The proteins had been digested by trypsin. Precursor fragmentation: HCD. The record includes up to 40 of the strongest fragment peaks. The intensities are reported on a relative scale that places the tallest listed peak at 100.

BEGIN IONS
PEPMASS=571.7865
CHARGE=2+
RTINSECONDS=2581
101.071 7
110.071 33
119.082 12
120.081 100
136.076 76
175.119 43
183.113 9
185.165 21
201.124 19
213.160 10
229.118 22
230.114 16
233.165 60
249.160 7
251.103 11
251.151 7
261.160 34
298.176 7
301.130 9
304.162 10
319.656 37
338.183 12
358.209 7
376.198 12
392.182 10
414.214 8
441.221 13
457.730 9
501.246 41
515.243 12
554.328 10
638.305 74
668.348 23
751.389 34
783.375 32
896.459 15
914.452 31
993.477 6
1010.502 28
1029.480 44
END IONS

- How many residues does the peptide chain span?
  It has 8 residues.

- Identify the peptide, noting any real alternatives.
  1. IDYLHYYR (prob. 99%)

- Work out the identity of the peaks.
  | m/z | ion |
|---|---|
| 110.071 | immonium H |
| 136.076 | immonium Y |
| 175.119 | y1 |
| 201.124 | a2 |
| 229.118 | b2 |
| 251.151 | int. LH |
| 301.130 | int. HY |
| 319.656 | y4++ |
| 338.183 | y2 |
| 376.198 | y5++ |
| 392.182 | b3 |
| 414.214 | int. YLH |
| 457.730 | y6++ |
| 501.246 | y3 |
| 515.243 | y7++ |
| 638.305 | y4 |
| 751.389 | y5 |
| 914.452 | y6 |
| 1029.480 | y7 |

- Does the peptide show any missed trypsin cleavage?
  The peptide contains none.

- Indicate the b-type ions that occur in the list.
  b2 and b3.